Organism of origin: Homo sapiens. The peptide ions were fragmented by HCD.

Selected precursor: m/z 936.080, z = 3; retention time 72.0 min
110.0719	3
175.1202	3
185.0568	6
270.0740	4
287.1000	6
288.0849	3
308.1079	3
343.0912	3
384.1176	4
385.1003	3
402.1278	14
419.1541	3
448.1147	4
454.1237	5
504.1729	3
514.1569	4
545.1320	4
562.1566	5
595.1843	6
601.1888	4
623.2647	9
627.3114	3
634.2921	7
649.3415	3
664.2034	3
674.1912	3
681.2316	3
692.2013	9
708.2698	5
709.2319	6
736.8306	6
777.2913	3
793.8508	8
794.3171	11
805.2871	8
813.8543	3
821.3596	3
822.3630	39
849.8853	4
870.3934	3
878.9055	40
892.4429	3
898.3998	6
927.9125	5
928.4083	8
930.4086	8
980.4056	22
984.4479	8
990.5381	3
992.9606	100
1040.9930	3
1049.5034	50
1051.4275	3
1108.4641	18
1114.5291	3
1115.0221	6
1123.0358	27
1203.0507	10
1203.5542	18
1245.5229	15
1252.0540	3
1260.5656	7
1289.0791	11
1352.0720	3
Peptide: NN(deam)GDC(cam)FILDLGNNIHQWC(cam)GSNSNR
Chance of being right: 0.95
Also possible: nothing close
Protein match: Gelsolin (GSN, P06396)
Position in protein: 211-234
Protein's organism: Homo sapiens
Measured neutral mass: 2805.218 Da
Residues whose order the peaks leave open: N1-N2, L8-D9, N13-I14, G19-N23
Ion assignments: y1+ (175.1202), y6+ (634.2921), y7+ (794.3171), y8+ (980.4056), y9+ (1108.4641), y10+ (1245.5229), y10++ (623.2647), y12++ (736.8306), y13++ (793.8508), y14++ (822.3630), y15++ (878.9055), y17++ (992.9606), y18++ (1049.5034), y19++ (1123.0358), y20++ (1203.0507), y21++ (1260.5656), y22++ (1289.0791), b3+ (287.1000), b4+ (402.1278), b5+ (562.1566), b6+ (709.2319), b15++ (849.8853), y7-NH3+ (777.2913), y14-NH3++ (813.8543), y15-NH3++ (870.3934), y16-NH3++ (927.9125), y17-NH3++ (984.4479), y18-NH3++ (1040.9930), y19-NH3++ (1114.5291), y21-NH3++ (1252.0540), b3-NH3+ (270.0740), b4-H2O+ (384.1176), b4-NH3+ (385.1003), b5-NH3+ (545.1320), b6-NH3+ (692.2013), b7-NH3+ (805.2871), a6+ (681.2316), p-NH3+++ (930.4086), internal N(deam)GD (288.0849), internal C(cam)F (308.1079), internal N(deam)GDC(cam) (448.1147), imm H (110.0719), y16-NH3++ iso1 (928.4083), y19-NH3++ iso1 (1115.0221), y20++ iso1 (1203.5542)